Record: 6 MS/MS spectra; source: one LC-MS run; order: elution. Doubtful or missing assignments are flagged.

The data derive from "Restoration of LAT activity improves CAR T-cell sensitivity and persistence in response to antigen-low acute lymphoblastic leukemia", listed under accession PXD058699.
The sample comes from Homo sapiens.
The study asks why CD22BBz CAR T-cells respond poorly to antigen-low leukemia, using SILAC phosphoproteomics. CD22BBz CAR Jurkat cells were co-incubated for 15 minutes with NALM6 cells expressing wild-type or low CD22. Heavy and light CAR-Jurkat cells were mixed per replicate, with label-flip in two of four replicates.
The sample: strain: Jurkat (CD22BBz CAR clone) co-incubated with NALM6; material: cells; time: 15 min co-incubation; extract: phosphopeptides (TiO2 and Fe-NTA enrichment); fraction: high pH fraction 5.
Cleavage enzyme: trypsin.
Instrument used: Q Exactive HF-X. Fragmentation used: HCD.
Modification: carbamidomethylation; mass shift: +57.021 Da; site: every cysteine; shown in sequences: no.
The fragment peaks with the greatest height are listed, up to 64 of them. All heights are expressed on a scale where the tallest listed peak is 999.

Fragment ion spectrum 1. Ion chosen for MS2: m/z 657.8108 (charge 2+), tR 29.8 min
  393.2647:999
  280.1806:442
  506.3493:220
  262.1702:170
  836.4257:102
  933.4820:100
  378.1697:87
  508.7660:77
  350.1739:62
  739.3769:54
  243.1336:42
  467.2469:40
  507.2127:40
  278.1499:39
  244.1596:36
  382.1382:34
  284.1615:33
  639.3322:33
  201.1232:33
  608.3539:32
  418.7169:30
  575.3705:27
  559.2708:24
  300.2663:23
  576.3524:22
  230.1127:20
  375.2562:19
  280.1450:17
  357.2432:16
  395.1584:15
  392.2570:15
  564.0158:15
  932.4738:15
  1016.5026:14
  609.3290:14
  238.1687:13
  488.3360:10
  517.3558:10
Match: SLT(+79.97)PPPSSTESK(+4.03) (leaning)
Peak annotations:
- 201.12: b2+
- 238.17: y2+
- 284.16: b3-H3PO4+
- 382.14: b3+
- 418.72: y8++
- 467.25: y9++
- 508.77: y10-H3PO4++
- 739.38: y7+
- 836.43: y8+
- 933.48: y9+
- 1016.50: y10-H3PO4+

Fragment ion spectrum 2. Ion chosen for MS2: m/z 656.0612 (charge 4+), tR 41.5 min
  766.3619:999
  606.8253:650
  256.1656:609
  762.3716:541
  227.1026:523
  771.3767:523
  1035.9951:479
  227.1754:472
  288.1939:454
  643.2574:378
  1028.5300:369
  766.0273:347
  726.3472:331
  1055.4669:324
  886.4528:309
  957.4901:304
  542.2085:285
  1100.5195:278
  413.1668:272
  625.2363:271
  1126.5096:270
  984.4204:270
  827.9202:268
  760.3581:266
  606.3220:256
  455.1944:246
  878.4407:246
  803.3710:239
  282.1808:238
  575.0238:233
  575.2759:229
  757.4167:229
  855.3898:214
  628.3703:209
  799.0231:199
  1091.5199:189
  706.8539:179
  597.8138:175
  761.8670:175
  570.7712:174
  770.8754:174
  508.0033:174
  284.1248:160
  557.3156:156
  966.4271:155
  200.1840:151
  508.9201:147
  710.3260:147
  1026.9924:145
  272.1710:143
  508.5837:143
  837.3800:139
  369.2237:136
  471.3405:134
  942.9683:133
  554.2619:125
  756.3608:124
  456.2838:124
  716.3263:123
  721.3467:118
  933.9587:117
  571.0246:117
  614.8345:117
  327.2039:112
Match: LLPEGEETLES(+79.97)DDEK(+4.03)DEHTSK(+4.03)K(+4.03) (confident)
Precursor mass error: -1.0 ppm; Bonds covered: 5 of 21
Peak annotations:
- 227.18: b2+
- 284.12: int PEG
- 369.22: y6++
- 413.17: int PEGE
- 471.34: y4+
- 542.21: int PEGEE
- 557.32: y9++
- 606.32: y10-NH3++
- 614.83: y10++
- 643.26: int PEGEET
- 706.85: y12-H3PO4++
- 771.38: y13-H3PO4++
- 799.02: y20+++
- 827.92: y14-H3PO4++
- 878.44: y15-H3PO4++
- 942.97: y16-H3PO4++
- 1036.00: y18-H3PO4++
- 1100.52: y19-H3PO4++

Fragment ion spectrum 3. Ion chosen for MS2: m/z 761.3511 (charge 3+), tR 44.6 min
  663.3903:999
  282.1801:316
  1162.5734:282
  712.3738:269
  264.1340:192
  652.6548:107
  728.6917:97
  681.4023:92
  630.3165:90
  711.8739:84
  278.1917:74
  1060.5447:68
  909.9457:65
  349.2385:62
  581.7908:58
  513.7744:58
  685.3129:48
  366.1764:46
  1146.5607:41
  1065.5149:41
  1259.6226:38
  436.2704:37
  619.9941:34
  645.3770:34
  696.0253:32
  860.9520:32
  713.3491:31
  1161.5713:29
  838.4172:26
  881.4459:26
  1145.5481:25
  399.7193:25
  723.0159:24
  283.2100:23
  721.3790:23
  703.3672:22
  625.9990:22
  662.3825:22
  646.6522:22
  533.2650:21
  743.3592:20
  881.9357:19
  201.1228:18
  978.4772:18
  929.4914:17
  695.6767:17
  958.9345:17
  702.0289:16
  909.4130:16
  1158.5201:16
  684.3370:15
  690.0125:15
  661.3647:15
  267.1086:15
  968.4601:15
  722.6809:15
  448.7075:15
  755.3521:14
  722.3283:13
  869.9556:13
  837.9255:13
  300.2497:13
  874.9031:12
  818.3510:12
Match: VEHGSGLTR(+6.02)T(+79.97)PSS(+79.97)EEISPTK(+4.03) (doubtful) or VEHGSGLTR(+6.02)T(+79.97)PS(+79.97)SEEISPTK(+4.03) (doubtful) or VEHGSGLT(+79.97)R(+6.02)TPSS(+79.97)EEISPTK(+4.03) (doubtful) or VEHGSGLT(+79.97)R(+6.02)TPS(+79.97)SEEISPTK(+4.03) (doubtful)
The peaks do not settle the modification site.
Peak annotations, taking the likeliest candidate:
- 201.12: a2+
- 349.24: y3+
- 366.18: b3+
- 436.27: y4+
- 513.77: b10-H3PO4++
- 661.36: y6-NH3+
- 685.31: y18+++
- 728.69: precursor-H3PO4+++
- 755.35: precursor-H2O+++
- 818.35: b15-H3PO4++
- 837.93: y15-H3PO4++
- 874.90: b16-H3PO4++
- 909.95: y17-H3PO4++
- 958.93: y17++
- 978.48: y18-H3PO4++
- 1060.54: y10-H3PO4+
- 1158.52: y10+

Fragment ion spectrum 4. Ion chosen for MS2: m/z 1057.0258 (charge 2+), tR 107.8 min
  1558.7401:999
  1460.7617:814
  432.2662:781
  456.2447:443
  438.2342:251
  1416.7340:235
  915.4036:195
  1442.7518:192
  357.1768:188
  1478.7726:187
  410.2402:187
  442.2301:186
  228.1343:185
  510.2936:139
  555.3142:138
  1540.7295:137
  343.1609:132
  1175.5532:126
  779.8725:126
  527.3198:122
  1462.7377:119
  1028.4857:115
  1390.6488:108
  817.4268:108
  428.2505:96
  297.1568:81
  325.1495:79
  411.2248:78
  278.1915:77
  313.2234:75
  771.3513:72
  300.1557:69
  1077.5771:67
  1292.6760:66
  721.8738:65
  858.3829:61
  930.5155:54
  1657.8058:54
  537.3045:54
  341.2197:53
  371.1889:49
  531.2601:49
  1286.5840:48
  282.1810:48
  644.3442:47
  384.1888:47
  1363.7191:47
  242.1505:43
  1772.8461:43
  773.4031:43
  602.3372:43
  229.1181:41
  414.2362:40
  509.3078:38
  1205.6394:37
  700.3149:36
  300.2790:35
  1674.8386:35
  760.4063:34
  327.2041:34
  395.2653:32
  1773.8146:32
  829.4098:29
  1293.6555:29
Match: VGALDVPASQFLGSATS(+79.97)PGPR(+6.02) (fairly confident)
Precursor mass error: +1.1 ppm; Bonds covered: 13 of 20
Peak annotations:
- 228.13: b3+
- 229.12: int LD
- 242.15: int GAL
- 278.19: y2+
- 300.16: int ALD
- 313.22: a4+
- 341.22: b4+
- 357.18: int GALD
- 384.19: int PASQ
- 428.25: a5+
- 432.27: y4+
- 438.23: b5-H2O+
- 456.24: b5+
- 527.32: a6+
- 531.26: int PASQF
- 537.30: b6-H2O+
- 555.31: b6+
- 602.34: y6-H3PO4+
- 644.34: int PASQFL
- 700.31: y6+
- 760.41: y8-H3PO4+
- 771.35: y7+
- 779.87: y15++
- 817.43: y9-H3PO4+
- 829.41: y16++
- 858.38: y8+
- 915.40: y9+
- 930.52: y10-H3PO4+
- 1028.49: y10+
- 1077.58: y11-H3PO4+
- 1175.55: y11+
- 1205.64: y12-H3PO4+
- 1286.58: y12-NH3+
- 1292.68: y13-H3PO4+
- 1363.72: y14-H3PO4+
- 1390.65: y13+
- 1460.76: y15-H3PO4+
- 1540.73: y15-H2O+
- 1558.74: y15+
- 1657.81: y16+
- 1772.85: y17+

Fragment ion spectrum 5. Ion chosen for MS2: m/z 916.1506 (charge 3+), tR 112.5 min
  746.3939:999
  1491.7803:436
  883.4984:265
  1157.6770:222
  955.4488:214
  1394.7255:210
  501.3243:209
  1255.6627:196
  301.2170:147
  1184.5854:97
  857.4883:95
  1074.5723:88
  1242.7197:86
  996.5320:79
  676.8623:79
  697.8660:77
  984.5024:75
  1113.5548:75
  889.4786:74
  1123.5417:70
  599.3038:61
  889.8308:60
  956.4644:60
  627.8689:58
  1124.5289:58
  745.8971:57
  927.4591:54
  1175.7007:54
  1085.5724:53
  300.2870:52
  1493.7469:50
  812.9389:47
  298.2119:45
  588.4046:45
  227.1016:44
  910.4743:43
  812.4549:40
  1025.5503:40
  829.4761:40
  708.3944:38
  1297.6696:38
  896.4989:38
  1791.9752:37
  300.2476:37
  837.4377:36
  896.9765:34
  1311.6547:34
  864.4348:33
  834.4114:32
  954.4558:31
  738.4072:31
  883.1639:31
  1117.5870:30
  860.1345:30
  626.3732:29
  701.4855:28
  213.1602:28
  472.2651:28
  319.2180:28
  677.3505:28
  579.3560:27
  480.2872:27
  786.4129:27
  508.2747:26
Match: VGR(+6.02)LS(+79.97)PCVPAK(+4.03)PPLAEFEEGLLDR(+6.02) (confident)
Precursor mass error: +1.2 ppm; Bonds covered: 13 of 23
Peak annotations:
- 301.22: int PAK(+4.03)
- 319.22: b3+
- 501.32: b5-H3PO4+
- 508.27: int PPLAE
- 579.36: y5+
- 599.30: b5+
- 627.87: b12-H3PO4++
- 676.86: b12++
- 697.87: y12++
- 708.39: y6+
- 746.39: y13++
- 812.45: y14++
- 837.44: y7+
- 883.50: precursor-H3PO4+++
- 896.50: y16++
- 910.47: precursor-NH3+++
- 927.46: a8+
- 955.45: b8+
- 984.50: y8+
- 1074.57: y19++
- 1113.55: y9+
- 1123.54: b10+
- 1157.68: b11-H3PO4+
- 1184.59: y10+
- 1255.66: b11+
- 1297.67: y11+
- 1394.73: y12+
- 1491.78: y13+
- 1791.98: y16+

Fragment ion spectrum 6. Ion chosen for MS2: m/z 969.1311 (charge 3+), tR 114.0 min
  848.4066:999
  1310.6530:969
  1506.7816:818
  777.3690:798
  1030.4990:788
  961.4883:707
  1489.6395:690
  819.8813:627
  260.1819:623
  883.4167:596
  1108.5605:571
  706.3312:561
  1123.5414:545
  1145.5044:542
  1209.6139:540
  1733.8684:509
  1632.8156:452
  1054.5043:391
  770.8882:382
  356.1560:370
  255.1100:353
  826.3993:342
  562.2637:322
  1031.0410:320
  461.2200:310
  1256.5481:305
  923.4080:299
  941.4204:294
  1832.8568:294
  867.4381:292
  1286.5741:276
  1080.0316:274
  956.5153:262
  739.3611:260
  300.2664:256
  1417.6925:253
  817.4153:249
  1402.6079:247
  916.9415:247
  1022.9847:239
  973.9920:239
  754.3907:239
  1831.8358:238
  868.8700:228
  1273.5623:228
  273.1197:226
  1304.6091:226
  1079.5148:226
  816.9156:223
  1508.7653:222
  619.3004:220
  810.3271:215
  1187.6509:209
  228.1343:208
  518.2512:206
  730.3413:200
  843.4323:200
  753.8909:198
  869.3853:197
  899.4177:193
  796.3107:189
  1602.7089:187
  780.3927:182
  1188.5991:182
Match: NASTSTSVINVTGS(+79.97)PVTTFLAASTHDDK(+4.03) (confident)
Precursor mass error: +0.8 ppm; Bonds covered: 14 of 27
Peak annotations:
- 228.13: int IN
- 255.11: b3-H2O+
- 273.12: b3+
- 356.16: b4-H2O+
- 518.25: y4+
- 619.30: y5+
- 706.33: y6+
- 730.34: b8-H2O+
- 753.89: y14++
- 754.39: y14++ iso1
- 777.37: y7+
- 816.92: y16-H3PO4++
- 817.42: y16-H3PO4++ iso1
- 848.41: y8+
- 867.44: y17-H3PO4++
- 961.49: y9+
- 973.99: y19-H3PO4++
- 1022.98: y19++
- 1079.51: y20++
- 1108.56: y10+
- 1209.61: y11+
- 1310.65: y12+
- 1506.78: y14+
- 1632.82: y16-H3PO4+
- 1733.87: y17-H3PO4+
- 1831.84: y17+